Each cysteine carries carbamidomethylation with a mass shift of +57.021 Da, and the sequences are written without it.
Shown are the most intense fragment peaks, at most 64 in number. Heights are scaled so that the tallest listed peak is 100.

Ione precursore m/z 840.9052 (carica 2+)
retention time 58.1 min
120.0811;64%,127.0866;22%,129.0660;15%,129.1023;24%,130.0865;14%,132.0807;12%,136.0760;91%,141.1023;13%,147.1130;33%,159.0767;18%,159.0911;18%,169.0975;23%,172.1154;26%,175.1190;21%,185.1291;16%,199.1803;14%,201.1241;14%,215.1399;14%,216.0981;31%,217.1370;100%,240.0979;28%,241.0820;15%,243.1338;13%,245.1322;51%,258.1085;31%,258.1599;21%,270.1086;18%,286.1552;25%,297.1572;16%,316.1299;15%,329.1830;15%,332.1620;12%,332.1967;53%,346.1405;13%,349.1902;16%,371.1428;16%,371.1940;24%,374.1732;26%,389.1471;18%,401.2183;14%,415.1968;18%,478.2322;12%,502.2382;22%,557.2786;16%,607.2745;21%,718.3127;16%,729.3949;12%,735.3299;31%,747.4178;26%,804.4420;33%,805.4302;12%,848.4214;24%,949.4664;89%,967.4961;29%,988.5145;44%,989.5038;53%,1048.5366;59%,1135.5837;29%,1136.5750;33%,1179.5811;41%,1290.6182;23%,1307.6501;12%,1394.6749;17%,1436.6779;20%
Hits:
* MLEQMVTLQEEAMK (confident, 99%)
Mods: none
Molecular formula: C70H121N17O24S3
Monoisotopic mass: 1679.7933 Da
Error: +1.5 ppm
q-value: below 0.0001
Residues whose order the peaks leave open: M1-L2, A12-M13
Peak annotations:
120.0811;64% [?],127.0866;22% [?],129.0660;15% [?],129.1023;24% [y1-H2O+],130.0865;14% [y1-NH3+],132.0807;12% [?],136.0760;91% [?],141.1023;13% [?],147.1130;33% [y1+],159.0767;18% [?],159.0911;18% [?],169.0975;23% [?],172.1154;26% [?],175.1190;21% [?],185.1291;16% [?],199.1803;14% [?],201.1241;14% [?],215.1399;14% [?],216.0981;31% [?],217.1370;100% [a2+],240.0979;28% [?],241.0820;15% [?],243.1338;13% [?],245.1322;51% [b2+],258.1085;31% [?],258.1599;21% [?],270.1086;18% [?],286.1552;25% [?],297.1572;16% [?],316.1299;15% [?],329.1830;15% [?],332.1620;12% [y3-NH3+],332.1967;53% [?],346.1405;13% [?],349.1902;16% [y3+],371.1428;16% [?],371.1940;24% [internal LEQ],374.1732;26% [b3+],389.1471;18% [internal EQM],401.2183;14% [?],415.1968;18% [?],478.2322;12% [y4+],502.2382;22% [b4+],557.2786;16% [?],607.2745;21% [y5+],718.3127;16% [y6-NH3+],729.3949;12% [?],735.3299;31% [y6+],747.4178;26% [?],804.4420;33% [?],805.4302;12% [?],848.4214;24% [y7+],949.4664;89% [y8+],967.4961;29% [?],988.5145;44% [?],989.5038;53% [?],1048.5366;59% [y9+],1135.5837;29% [?],1136.5750;33% [?],1179.5811;41% [y10+],1290.6182;23% [y11-NH3+],1307.6501;12% [y11+],1394.6749;17% [?],1436.6779;20% [y12+]

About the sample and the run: Peptides were generated by digestion with trypsin. Spectra were acquired by HCD fragmentation.